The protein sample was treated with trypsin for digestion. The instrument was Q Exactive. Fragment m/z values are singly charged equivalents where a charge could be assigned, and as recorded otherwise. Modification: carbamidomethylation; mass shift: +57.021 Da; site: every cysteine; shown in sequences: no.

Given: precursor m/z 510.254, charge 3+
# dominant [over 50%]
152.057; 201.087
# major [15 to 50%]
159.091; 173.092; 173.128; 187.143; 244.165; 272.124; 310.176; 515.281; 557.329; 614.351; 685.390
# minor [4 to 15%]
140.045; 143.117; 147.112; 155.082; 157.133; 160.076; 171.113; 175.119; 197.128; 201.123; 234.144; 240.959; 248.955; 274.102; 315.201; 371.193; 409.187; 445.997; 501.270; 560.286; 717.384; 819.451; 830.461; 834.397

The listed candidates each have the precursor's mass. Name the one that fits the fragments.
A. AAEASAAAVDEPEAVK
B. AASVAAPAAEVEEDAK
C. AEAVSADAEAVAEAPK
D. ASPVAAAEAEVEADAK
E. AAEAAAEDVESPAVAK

C (AEAVSADAEAVAEAPK). Matches (b and y ions) = 2 for A, 1 for B, 9 for C, 1 for D and 2 for E.

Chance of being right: 0.99
Fragment matches:
m/z 143.117: int. AV-CO
m/z 147.112: y1+
m/z 171.113: int. AV
m/z 173.092: a2+
m/z 201.087: b2+
m/z 244.165: y2+
m/z 272.124: b3+
m/z 274.102: int. SAD
m/z 315.201: y3+
m/z 371.193: b4+
m/z 515.281: y5+
m/z 614.351: y6+
m/z 685.390: y7+